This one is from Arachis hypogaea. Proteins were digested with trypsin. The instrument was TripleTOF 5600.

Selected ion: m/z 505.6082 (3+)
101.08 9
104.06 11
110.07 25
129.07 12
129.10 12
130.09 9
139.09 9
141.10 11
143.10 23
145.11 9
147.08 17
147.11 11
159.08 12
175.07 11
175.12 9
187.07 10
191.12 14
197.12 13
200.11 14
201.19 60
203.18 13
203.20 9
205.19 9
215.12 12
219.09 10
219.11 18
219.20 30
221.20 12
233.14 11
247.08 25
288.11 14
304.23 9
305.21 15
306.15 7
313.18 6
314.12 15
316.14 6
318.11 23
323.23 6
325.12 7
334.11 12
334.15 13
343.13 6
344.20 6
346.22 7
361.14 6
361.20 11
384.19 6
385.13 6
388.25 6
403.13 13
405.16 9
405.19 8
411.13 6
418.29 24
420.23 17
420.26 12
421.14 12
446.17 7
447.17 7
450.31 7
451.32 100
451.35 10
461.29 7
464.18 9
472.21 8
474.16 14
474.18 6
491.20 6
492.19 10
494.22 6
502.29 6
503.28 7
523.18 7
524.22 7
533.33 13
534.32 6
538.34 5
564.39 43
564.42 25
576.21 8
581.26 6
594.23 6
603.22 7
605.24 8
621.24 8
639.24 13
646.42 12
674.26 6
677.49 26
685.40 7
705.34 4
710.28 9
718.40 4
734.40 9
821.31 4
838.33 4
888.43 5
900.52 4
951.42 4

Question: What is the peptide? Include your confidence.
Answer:
1. SSMDAFAQILK[iTRAQ8plex] 0.99

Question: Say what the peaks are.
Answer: b2 175.07, b3-H2O 288.11, whole tag 305.21, int(AQI) 313.18, int(MDA) 318.11, b4-H2O 403.13, b4 421.14, y1 451.32, b5-H2O 474.16, y2 564.39, b6-H2O 621.24, b6 639.24, y3 677.49, b7 710.28, b8-NH3 821.31, b8 838.33, b9 951.42

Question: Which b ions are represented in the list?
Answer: b2, b4, b6, b7, b8 and b9.

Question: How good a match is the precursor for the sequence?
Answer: Calc. m/z 505.6112, error -5.9 ppm.

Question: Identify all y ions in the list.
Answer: y1, y2 and y3.